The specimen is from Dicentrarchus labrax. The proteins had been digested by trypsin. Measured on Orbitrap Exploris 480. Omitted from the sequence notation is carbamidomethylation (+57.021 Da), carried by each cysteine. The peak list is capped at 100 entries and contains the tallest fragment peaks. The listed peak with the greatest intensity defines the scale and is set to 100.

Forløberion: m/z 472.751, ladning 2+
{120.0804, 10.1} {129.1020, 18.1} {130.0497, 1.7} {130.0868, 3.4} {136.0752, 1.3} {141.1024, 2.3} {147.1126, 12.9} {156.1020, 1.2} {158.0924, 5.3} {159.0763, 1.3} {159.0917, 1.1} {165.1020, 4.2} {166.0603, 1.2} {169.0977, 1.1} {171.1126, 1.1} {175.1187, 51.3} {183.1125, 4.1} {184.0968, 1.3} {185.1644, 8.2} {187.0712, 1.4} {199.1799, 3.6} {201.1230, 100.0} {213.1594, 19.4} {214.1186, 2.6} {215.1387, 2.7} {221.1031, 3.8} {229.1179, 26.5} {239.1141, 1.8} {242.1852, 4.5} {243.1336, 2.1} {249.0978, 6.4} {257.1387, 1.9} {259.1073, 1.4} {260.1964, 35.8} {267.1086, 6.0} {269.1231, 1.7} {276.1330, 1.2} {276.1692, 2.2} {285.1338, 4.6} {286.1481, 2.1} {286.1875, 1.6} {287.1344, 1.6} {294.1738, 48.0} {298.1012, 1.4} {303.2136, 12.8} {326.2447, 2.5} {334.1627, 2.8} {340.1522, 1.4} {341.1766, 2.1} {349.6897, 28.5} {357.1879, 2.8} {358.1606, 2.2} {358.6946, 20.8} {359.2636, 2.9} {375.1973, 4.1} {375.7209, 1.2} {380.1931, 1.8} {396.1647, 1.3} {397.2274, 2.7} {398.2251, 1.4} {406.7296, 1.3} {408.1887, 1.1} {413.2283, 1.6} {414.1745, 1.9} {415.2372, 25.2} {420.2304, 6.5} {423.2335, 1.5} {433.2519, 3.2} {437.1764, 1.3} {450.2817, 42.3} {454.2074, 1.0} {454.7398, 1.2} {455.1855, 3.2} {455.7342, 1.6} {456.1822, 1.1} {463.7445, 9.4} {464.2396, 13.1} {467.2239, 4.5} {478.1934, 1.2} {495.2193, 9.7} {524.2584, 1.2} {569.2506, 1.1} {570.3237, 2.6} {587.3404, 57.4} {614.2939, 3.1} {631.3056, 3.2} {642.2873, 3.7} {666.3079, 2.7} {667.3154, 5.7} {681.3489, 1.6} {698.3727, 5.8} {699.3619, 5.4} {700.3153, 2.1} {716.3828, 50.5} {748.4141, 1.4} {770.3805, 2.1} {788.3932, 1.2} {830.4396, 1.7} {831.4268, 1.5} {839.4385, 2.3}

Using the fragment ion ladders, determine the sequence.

The precursor is at m/z 472.751, its charge is 2+, and its neutral mass is 943.487 Da.

Reading the y ions from the C-terminus, with water plus a proton (19.018) as the start:
y1 175.1187: +156.1009 = R
y2 303.2136: +128.0949 = K
y3 450.2817: +147.0681 = F
y4 587.3404: +137.0587 = H
y5 716.3828: +129.0424 = E
The last y ion falls 228.11 short of MH+, which corresponds to a gap that may be D + L/I, or E + V, or M + P (this step gives no order)

b fragments, read from the N-terminus, starting with one proton (1.007):
b2 229.1179: +228.1106 = a gap that may be D + L/I, or E + V, or M + P (this step gives no order)
b3 358.1606: +129.0427 = E
b4 495.2193: +137.0587 = H
b5 642.2873: +147.0680 = F
b6 770.3805: +128.0932 = K
Remainder from the last b ion to MH+ minus water: 156.10 = R

Reading, N- to C-terminus: {228.1106}EHFKR (unresolved stretches are given as masses).

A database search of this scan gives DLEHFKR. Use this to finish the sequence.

- DL: calculated 228.111, observed 228.1106
The whole peptide comes to 943.488 Da, against 943.487 measured.

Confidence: 0.99
Fragment matches: 175.1187 [y1+], 303.2136 [y2+], 450.2817 [y3+], 587.3404 [y4+], 294.1738 [y4++], 716.3828 [y5+], 358.6946 [y5++], 415.2372 [y6++], 229.1179 [b2+], 358.1606 [b3+], 495.2193 [b4+], 642.2873 [b5+], 770.3805 [b6+], 158.0924 [y1-NH3+], 286.1875 [y2-NH3+], 433.2519 [y3-NH3+], 698.3727 [y5-H2O+], 699.3619 [y5-NH3+], 349.6897 [y5-H2O++], 340.1522 [b3-H2O+], 201.1230 [a2+], 467.2239 [a4+], 614.2939 [a5+], 463.7445 [parent-H2O++], 464.2396 [parent-NH3++], 215.1387 [int(LE-CO)], 239.1141 [int(EH-CO)], 243.1336 [int(LE)], 249.0978 [int(EH-H2O)], 257.1387 [int(HF-CO)], 267.1086 [int(EH)], 276.1692 [int(FK)], 285.1338 [int(HF)], 380.1931 [int(LEH)], 396.1647 [int(EHF-H2O)], 413.2283 [int(HFK)], 414.1745 [int(EHF)], 120.0804 [Imm-F]